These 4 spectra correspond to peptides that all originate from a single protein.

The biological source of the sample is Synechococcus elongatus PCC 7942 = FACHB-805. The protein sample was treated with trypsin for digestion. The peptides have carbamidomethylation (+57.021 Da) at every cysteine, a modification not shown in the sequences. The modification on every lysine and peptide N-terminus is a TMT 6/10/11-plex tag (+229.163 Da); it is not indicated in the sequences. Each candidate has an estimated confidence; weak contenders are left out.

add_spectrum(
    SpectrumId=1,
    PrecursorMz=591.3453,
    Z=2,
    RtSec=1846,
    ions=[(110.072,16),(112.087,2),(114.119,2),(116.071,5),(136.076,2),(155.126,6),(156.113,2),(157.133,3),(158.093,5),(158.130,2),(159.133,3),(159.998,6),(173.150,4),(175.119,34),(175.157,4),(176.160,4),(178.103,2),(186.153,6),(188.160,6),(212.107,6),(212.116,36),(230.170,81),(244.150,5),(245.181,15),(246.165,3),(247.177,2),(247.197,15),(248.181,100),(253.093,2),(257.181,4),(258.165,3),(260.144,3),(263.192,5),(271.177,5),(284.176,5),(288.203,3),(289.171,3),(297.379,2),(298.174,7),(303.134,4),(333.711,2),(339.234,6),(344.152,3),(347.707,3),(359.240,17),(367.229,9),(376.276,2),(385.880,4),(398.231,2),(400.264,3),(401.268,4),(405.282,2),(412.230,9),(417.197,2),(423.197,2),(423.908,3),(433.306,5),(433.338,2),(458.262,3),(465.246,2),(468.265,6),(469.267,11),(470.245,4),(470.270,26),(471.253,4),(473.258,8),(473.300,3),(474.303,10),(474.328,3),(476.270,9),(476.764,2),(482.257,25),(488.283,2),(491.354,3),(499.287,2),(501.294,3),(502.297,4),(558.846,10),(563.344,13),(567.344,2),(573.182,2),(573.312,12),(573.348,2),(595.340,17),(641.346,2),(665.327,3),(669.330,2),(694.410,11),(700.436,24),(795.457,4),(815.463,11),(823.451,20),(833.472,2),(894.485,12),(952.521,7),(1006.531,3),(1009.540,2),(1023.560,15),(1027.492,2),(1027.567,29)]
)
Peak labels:
175.119: y1 +R
288.203: y2 +I
359.240: y3 +A
488.283: y4 +E
700.436: y6 +LV
815.463: y7 +D
367.229: b1 +H
482.257: b2 +D
595.340: b3 +L
694.410: b4 +V
347.707: b4^2
823.451: b5 +E
412.230: b5^2
894.485: b6 +A
158.093: y1-17
271.177: y2-17
470.270: y4-18
471.253: y4-17
339.234: a1
567.344: a3
795.457: a5
110.072: H immonium
112.087: R-17 immonium
230.170: tag ion
Match: HDLVEAIR
Estimated probability: 0.99

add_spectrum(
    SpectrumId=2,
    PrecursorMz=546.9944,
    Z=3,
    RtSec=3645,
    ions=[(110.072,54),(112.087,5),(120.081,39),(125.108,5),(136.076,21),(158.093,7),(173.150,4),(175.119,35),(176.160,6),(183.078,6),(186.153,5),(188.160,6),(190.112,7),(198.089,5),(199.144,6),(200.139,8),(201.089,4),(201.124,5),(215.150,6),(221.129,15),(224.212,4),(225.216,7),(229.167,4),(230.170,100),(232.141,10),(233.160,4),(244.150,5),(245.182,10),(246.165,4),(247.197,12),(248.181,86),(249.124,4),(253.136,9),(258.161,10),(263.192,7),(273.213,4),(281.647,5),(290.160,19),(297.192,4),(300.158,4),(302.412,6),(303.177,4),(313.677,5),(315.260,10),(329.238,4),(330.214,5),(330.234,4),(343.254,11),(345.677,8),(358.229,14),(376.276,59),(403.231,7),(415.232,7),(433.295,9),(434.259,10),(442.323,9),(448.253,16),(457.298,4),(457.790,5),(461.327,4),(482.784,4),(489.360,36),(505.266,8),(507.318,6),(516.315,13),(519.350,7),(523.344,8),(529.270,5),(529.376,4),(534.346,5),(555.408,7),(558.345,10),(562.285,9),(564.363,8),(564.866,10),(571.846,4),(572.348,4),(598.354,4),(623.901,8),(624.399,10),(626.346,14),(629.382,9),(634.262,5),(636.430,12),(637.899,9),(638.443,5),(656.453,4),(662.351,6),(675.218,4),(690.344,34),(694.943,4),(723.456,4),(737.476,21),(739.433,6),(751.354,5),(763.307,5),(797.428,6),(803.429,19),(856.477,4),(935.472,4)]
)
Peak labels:
376.276: y1 +K
489.360: y2 +I
245.182: y2^2
636.430: y3 +F
737.476: y4 +T
358.229: b1 +Q
505.266: b2 +M[Oxidation]
562.285: b3 +G
690.344: b4 +Q
803.429: b5 +L
626.346: b4-64
739.433: b5-64
330.234: a1
662.351: a4
120.081: F immonium
230.170: tag ion
Match: QM[Oxidation]GQLVTFIK
Estimated probability: 0.99

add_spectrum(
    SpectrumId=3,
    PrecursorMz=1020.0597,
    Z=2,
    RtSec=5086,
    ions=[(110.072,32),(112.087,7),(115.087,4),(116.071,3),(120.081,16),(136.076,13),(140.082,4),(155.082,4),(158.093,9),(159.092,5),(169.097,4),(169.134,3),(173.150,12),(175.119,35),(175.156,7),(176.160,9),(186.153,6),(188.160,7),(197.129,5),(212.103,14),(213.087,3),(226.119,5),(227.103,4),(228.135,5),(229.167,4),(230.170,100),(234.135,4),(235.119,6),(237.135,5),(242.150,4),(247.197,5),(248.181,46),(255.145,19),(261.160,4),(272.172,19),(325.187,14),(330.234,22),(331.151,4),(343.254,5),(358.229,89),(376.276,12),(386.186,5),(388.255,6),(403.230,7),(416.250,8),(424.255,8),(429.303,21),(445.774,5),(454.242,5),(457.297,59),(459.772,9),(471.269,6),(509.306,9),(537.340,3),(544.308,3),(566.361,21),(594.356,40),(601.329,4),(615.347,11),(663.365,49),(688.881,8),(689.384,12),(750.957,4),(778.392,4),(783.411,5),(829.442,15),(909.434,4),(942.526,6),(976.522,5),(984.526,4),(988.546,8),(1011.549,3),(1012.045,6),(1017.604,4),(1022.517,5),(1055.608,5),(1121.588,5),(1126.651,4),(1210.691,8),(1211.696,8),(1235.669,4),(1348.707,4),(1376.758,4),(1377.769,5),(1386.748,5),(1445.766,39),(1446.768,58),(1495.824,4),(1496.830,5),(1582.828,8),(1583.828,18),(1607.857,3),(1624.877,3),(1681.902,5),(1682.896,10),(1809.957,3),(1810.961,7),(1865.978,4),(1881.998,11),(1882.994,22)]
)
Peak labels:
175.119: y1 +R
272.172: y2 +P
663.365: y5 +FLM
778.392: y6 +D
909.434: y7 +M
1022.517: y8 +L
1121.588: y9 +V
1348.707: y11 +NL
1445.766: y12 +P
1582.828: y13 +H
1681.902: y14 +V
358.229: b1 +Q
457.297: b2 +V
594.356: b3 +H
1017.604: b7
509.306: b7^2
1376.758: b10 +LMD
688.881: b10^2
158.093: y1-17
255.145: y2-17
386.186: y3-17
330.234: a1
429.303: a2
566.361: a3
1011.549: parent-17^2
212.103: int. PN
228.135: int. NL
235.119: int. HP
237.135: int. VH
261.160: int. FL
325.187: int. PNL
424.255: int. PNLV
537.340: int. PNLVL
110.072: H immonium
112.087: R-17 immonium
120.081: F immonium
230.170: tag ion
689.384: b10^2 M+1
1012.045: parent-17^2 M+1
1377.769: b10 M+1
1446.768: y12 M+1
1682.896: y14 M+1
Match: QVHPNLVLMDFLMPR
Estimated probability: 0.99

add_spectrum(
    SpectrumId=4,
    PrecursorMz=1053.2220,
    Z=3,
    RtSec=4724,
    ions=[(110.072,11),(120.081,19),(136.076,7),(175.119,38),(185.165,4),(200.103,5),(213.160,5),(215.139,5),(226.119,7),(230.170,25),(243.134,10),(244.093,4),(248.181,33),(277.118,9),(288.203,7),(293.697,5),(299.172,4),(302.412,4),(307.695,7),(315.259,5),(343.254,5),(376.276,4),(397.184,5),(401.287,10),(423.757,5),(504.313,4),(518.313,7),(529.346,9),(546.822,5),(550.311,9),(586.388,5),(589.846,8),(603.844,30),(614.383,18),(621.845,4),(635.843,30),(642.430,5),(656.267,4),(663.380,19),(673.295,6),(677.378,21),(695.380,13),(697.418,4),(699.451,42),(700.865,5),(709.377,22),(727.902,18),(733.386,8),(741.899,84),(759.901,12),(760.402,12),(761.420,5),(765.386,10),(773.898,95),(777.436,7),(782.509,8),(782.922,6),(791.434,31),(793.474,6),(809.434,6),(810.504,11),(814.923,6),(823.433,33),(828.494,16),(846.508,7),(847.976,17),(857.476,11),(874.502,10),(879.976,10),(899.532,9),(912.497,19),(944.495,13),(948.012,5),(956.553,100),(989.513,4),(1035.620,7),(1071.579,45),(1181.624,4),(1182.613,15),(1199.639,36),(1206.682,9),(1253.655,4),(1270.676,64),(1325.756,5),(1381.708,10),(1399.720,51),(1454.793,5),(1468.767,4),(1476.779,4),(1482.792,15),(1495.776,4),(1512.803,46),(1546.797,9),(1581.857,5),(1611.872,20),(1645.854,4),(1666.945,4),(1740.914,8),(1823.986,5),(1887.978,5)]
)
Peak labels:
175.119: y1 +R
288.203: y2 +I
401.287: y3 +L
529.346: y4 +Q
642.430: y5 +L
699.451: y6 +G
828.494: y7 +E
899.532: y8 +A
956.553: y9 +G
1071.579: y10 +D
1199.639: y11 +Q
1399.720: y13 +EA
1512.803: y14 +L
1611.872: y15 +V
1740.914: y16 +E
343.254: b1 +I
614.383: b3 +RD
307.695: b3^2
761.420: b4 +M[Oxidation]
874.502: b5 +L
550.311: b7^2 +PQ
1270.676: b9 +GN
635.843: b9^2
709.377: b10^2 +F
1546.797: b11 +E
773.898: b11^2
1645.854: b12 +V
823.433: b12^2
879.976: b13^2 +L
1887.978: b14 +E
944.495: b14^2
1181.624: y11-18
1182.613: y11-17
1381.708: y13-18
1495.776: y14-17
697.418: b4-64
810.504: b5-64
857.476: b5-17
1035.620: b7-64
1206.682: b9-64
1253.655: b9-17
700.865: b10-17^2
1482.792: b11-64
765.386: b11-17^2
1581.857: b12-64
814.923: b12-17^2
1823.986: b14-64
315.259: a1
586.388: a3
846.508: a5
185.165: int. VL-28
200.103: int. AQ
213.160: int. VL
215.139: int. LE-28
226.119: int. PQ
243.134: int. LE
244.093: int. QD
277.118: int. FE
299.172: int. GLQ
397.184: int. PQGN
673.295: int. PQGNFE
120.081: F immonium
230.170: tag ion
Match: IRDM[Oxidation]LPQGNFEVLEAQDGAEGLQLIR
Estimated probability: 0.99

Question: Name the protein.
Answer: Response regulator receiver domain protein (CheY-like) (Synpcc7942_1110, Q31P79).

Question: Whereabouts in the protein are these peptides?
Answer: IRDMLPQGNFEVLEAQDGAEGLQLIR (50-75), QVHPNLVLMDFLMPR (76-90), HDLVEAIR (142-149), QMGQLVTFIK (195-204).

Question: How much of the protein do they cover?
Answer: They cover 28% of the protein, 59 of its 208 residues.